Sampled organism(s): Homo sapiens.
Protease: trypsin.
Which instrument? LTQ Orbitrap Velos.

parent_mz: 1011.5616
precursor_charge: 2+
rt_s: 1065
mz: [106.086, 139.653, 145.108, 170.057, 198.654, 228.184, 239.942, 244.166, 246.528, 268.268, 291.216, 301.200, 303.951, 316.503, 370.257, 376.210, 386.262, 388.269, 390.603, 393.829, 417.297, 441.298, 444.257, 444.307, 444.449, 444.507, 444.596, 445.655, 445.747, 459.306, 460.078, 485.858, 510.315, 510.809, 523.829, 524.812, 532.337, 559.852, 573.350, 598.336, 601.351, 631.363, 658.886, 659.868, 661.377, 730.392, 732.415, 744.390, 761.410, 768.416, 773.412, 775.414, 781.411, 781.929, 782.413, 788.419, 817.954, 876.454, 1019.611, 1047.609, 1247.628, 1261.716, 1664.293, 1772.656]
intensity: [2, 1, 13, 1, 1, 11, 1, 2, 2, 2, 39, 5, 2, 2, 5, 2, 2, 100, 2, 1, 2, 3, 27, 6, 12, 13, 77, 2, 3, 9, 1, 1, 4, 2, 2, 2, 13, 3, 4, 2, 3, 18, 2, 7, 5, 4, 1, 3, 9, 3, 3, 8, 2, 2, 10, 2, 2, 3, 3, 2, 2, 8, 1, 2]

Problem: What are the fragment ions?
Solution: 291.216 y1 | 388.269 y2 | 459.306 y3 | 573.350 y4 | 761.410 y6 | 532.337 b2 | 661.377 b3 | 775.414 b4 | 1047.609 b5 | 1261.716 b7 | 631.363 b7²⁺ | 659.868 b8²⁺ | 782.413 b10²⁺ | 370.257 y2-H2O | 441.298 y3-H2O | 744.390 y6-NH3 | 773.412 b10-H2O²⁺

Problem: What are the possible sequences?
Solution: (+144.10)-K(+144.10)DENK(+144.10)VDGMNAPK(+144.10)
Posterior probability: 0.99

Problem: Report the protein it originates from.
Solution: Eukaryotic translation initiation factor 4B (EIF4B, P23588), residues 525 to 537.

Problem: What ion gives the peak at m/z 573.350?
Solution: It is y4 at m/z 573.350: the last 4 residues (NAPK), charge 1+.

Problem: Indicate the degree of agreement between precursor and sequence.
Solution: We calculate m/z 1011.5604, so the error is +1.2 ppm.